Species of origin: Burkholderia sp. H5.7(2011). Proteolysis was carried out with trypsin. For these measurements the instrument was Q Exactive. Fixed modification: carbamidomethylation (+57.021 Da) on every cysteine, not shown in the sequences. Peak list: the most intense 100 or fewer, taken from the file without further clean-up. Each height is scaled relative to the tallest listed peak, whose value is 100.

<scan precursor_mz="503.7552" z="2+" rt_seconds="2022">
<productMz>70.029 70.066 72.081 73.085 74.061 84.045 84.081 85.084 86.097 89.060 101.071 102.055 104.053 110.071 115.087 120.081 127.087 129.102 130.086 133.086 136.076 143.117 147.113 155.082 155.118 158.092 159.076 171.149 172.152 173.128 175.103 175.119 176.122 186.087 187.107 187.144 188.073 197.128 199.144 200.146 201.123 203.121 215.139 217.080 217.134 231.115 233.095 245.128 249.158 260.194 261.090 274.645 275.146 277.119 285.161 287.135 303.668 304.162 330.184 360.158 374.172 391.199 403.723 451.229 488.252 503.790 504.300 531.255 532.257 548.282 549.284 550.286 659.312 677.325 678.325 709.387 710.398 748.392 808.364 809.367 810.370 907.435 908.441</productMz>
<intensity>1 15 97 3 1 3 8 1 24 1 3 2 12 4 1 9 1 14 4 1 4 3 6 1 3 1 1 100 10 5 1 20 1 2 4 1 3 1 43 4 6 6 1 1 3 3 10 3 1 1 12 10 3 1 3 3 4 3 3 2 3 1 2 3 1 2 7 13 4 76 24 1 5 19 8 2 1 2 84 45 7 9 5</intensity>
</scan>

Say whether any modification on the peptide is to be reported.
The answer is no.

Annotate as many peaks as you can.
a2 = 171.149, V immonium = 72.081, y6 = 808.364, y4 = 548.282, y6 13C = 809.367, b2 = 199.144, y4 13C = 549.284, y1 = 175.119, y5 = 677.325, P immonium = 70.066, y4-NH3 = 531.255, int ME = 261.090, M immonium = 104.053, int ME-CO = 233.095, y4++ = 274.645, a2 13C = 172.152, F immonium = 120.081, y7 = 907.435, y5 13C = 678.325, y6 13C2 = 810.370, int VM-CO = 203.121, y7 13C = 908.441, y5-H2O = 659.312, b2 13C = 200.146, y4-NH3 13C = 532.257, b3 = 330.184, V immonium 13C = 73.085, int VM = 231.115, int EPF = 374.172, y4++ 13C = 275.146, int PF = 245.128, y3 = 451.229, E-H2O immonium = 84.045, y2 = 304.162, y2-NH3 = 287.135, int PF-CO = 217.134, E immonium = 102.055, int VME = 360.158, y4 13C2 = 550.286, int FE = 277.119, y1 13C = 176.122, y1-NH3 = 158.092

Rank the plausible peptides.
VVMEPFER [99%]

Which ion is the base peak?
You are looking at a2 at m/z 171.149, which corresponds to the first 2 residues (VV), charge 1+, minus CO.